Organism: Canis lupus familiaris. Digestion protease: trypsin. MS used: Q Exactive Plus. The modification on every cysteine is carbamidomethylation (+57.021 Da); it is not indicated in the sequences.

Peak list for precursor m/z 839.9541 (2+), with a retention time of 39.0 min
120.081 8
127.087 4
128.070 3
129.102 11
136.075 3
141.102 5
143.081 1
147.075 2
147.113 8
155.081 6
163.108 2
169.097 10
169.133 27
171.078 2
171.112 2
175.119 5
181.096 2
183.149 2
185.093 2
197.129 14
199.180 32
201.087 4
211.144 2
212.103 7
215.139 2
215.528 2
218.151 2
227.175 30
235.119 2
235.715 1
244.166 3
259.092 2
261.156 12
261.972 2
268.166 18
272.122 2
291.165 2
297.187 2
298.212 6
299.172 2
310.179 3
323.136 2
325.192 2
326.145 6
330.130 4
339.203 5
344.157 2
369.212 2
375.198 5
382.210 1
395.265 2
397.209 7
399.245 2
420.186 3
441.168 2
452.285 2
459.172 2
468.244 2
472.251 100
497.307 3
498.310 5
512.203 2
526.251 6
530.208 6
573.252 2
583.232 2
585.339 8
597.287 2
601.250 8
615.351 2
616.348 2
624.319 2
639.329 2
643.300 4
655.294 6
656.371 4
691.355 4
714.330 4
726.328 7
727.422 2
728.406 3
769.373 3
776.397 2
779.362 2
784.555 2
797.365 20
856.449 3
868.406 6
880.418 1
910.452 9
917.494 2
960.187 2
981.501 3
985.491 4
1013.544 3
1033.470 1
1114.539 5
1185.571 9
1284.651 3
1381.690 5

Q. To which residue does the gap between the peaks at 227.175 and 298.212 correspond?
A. Gap of 71.037 observed, consistent with residue mass 71.037 for alanine (A).

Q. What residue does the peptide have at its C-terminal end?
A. Lysine, i.e. K.

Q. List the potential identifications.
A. LIAPVAEEEAAIPNNK
Confidence: very strong

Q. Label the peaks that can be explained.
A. 129.102: y1-H2O | 141.102: internal-AP-CO | 143.081: internal-AA | 147.113: y1 | 169.097: internal-AP | 169.133: internal-PV-CO | 171.112: internal-VA | 183.149: internal-IP-CO | 197.129: internal-PV | 199.180: a2 | 201.087: internal-AE | 211.144: internal-IP | 212.103: internal-PN | 227.175: b2 | 259.092: internal-EE | 261.156: y2 | 268.166: internal-APV | 272.122: internal-EAA | 298.212: b3 | 326.145: internal-PNN | 330.130: internal-AEE | 339.203: internal-APVA | 375.198: y3 | 395.265: b4 | 397.209: internal-PVAE | 459.172: internal-AEEE | 472.251: y4 | 526.251: internal-PVAEE | 585.339: y5 | 655.294: internal-PVAEEE | 656.371: y6 | 691.355: y13++ | 856.449: y8 | 985.491: y9 | 1114.539: y10 | 1185.571: y11 | 1284.651: y12 | 1381.690: y13

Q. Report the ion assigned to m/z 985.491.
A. What appears at m/z 985.491 is y9, namely the last 9 residues (EEAAIPNNK), charge 1+.

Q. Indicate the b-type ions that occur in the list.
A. b2, b3 and b4.

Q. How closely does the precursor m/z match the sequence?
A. -0.1 ppm, based on a calculated m/z of 839.9542.